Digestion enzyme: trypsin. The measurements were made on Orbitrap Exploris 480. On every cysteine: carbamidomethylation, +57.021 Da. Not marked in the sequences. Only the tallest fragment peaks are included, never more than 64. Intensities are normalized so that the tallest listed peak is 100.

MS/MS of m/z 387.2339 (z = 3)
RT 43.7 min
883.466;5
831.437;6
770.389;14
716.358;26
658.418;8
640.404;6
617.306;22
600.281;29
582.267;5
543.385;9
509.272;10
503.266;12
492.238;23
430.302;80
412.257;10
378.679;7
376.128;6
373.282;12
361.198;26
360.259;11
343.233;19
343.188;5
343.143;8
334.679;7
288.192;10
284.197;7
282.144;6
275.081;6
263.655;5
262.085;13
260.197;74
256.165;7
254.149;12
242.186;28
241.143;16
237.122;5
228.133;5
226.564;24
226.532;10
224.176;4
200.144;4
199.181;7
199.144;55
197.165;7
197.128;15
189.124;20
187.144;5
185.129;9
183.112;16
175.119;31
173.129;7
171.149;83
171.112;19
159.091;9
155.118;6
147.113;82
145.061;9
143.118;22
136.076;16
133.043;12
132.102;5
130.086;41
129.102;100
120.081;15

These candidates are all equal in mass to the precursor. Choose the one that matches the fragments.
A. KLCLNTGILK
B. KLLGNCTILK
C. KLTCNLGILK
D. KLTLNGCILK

Candidate C: KLTCNLGILK. The b and y ions that match come to 6 for A, 5 for B, 10 for C and 6 for D.

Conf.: very strong
Fragment matches:
- y1-H2O, 129.102
- y1-NH3, 130.086
- Imm-C(cam), 133.043
- y1, 147.113
- y3 2+, 187.144
- b2-H2O, 224.176
- b2, 242.186
- y2, 260.197
- int(LGI), 284.197
- b3, 343.233
- y3, 373.282
- int(TCN), 376.128
- y4, 430.302
- b4, 503.266
- y5, 543.385
- b5-NH3, 600.281
- b5, 617.306
- y6-NH3, 640.404
- b7-NH3, 770.389
- b8-NH3, 883.466